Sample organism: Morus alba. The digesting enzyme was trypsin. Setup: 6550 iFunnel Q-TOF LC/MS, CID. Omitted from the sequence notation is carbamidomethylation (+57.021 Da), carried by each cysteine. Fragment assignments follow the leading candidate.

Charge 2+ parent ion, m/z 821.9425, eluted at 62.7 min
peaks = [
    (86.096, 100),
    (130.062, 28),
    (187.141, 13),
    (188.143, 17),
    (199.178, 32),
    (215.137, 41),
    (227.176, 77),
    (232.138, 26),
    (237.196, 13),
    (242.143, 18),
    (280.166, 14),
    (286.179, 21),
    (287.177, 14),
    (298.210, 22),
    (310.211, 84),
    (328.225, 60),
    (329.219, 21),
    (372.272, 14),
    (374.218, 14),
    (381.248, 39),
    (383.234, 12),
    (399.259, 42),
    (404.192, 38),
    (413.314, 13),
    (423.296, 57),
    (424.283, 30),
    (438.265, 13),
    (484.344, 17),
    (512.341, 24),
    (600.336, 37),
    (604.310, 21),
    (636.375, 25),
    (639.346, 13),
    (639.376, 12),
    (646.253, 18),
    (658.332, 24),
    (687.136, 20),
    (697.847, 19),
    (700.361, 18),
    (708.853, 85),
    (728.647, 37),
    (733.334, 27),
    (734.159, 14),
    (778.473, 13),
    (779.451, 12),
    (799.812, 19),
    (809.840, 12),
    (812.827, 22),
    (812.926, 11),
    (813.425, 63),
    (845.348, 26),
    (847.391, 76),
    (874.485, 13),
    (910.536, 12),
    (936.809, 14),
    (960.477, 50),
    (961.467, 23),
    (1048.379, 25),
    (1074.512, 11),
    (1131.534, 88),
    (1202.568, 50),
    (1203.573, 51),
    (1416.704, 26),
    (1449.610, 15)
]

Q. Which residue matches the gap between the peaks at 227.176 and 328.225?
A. It works out to 101.049, which fits threonine (T) (residue mass 101.048).

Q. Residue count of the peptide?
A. Number of residues: 16.

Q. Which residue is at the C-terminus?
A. That is arginine (R).

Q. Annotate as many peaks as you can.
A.
- 232.138: y2 +GR
- 404.192: y4 +GD
- 604.310: y6 +SL
- 733.334: y7 +E
- 847.391: y8 +N
- 960.477: y9 +I
- 1074.512: y10 +N
- 1131.534: y11 +G
- 1202.568: y12 +A
- 658.332: y13 2+ +I
- 1416.704: y14 +T
- 708.853: y14 2+
- 227.176: b2 +LI
- 328.225: b3 +T
- 512.341: b5 +IA
- 910.536: b9
- 310.211: b3-H2O
- 423.296: b4-H2O
- 778.473: b8-H2O
- 779.451: b8-NH3
- 199.178: a2
- 812.926: prec-H2O 2+
- 813.425: prec-NH3 2+
- 215.137: int(IT)
- 399.259: int(ITIA)
- 86.096: L/I immonium
- 1203.573: y12 M+1

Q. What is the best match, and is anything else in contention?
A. LITIAGNINESLGDGR [99%]